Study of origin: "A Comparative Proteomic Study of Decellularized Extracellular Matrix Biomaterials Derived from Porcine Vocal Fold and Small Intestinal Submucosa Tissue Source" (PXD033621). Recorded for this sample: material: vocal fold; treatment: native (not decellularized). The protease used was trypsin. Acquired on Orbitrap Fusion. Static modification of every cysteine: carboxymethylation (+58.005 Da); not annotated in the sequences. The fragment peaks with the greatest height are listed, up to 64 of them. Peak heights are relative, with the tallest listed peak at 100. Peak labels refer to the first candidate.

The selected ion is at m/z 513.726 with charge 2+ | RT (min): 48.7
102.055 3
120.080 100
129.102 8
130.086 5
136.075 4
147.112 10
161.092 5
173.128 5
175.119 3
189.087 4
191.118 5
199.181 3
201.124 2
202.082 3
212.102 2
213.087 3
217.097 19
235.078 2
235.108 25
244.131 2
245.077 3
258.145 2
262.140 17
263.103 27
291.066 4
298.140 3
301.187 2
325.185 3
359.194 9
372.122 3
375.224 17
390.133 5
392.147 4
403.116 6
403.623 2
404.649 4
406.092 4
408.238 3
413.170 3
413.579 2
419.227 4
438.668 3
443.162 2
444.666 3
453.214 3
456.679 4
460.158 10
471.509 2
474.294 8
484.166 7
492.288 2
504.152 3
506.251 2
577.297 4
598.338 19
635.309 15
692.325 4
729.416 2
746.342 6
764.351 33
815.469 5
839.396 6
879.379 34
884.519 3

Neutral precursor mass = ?
By the relation M = (m/z − 1.00728) × 2, M is 1025.437 Da.

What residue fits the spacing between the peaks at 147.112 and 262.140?
It works out to 115.028, which fits aspartate (D) (residue mass 115.027).

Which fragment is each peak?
[(147.11, "y1"), (262.14, "y2"), (375.22, "y3"), (474.29, "y4"), (635.31, "y5"), (764.35, "y6"), (879.38, "y7"), (263.10, "b2"), (392.15, "b3"), (129.10, "y1-H2O"), (130.09, "y1-NH3"), (244.13, "y2-H2O"), (746.34, "y6-H2O"), (235.11, "a2"), (245.08, "DE internal"), (291.07, "EC internal"), (372.12, "ECV-H2O internal"), (390.13, "ECV internal"), (406.09, "DEC internal"), (102.06, "immonium E"), (120.08, "immonium F")]

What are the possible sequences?
FDECVLDK
Conf.: 0.99
Likely co-fragmented peptide: TSFDAFPDK (2+, m/z 514.24): b2 189.09, y3 359.19, y5 577.30, y6 692.33, y7 839.40